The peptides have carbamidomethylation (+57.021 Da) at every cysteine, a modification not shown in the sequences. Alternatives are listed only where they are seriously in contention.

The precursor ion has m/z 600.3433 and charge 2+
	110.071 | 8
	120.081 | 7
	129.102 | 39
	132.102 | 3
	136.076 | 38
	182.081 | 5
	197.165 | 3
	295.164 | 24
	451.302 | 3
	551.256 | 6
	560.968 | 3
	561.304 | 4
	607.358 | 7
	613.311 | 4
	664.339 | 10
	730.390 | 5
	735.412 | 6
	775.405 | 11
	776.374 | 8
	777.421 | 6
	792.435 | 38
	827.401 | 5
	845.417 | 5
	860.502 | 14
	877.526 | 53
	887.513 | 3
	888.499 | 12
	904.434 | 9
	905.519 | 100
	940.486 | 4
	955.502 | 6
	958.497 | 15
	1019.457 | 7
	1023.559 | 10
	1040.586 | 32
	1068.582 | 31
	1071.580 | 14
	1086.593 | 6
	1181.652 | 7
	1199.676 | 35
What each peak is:
132.102	y1+
295.164	y2+
730.390	y6+
845.417	y7+
958.497	y8+
1071.580	y9+
607.358	b5+
735.412	b6+
792.435	b7+
905.519	b8+
1068.582	b9+
827.401	y7-H2O+
940.486	y8-H2O+
775.405	b7-NH3+
887.513	b8-H2O+
888.499	b8-NH3+
877.526	a8+
1040.586	a9+
1199.676	prec+
110.071	imm(H)
136.076	imm(Y)
Interpretation: KLIDHQGLYL (prob. 0.99)
Mods: none
Molecular formula: C56H90N14O15
Precursor mass error: +0.9 ppm
Explained intensity: 74%
Backbone bonds with an ion: 9 of 9
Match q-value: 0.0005
From protein: Zinc finger and SCAN domain-containing protein 20 (ZSCAN20, P17040)
Location: 696-705

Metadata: Experimental condition: organism: Homo sapiens infected with Mycobacterium bovis BCG; strain: THP-1; material: macrophage-like cells (PMA-differentiated); treatment: infection with BCG-GFP; extract: HLA class I-bound peptides (W6/32 immunoprecipitation); fraction: pooled even HPLC fractions. Was there a digestion step? No, the peptides were measured without protease treatment. Instrument for these spectra: Orbitrap Fusion Lumos.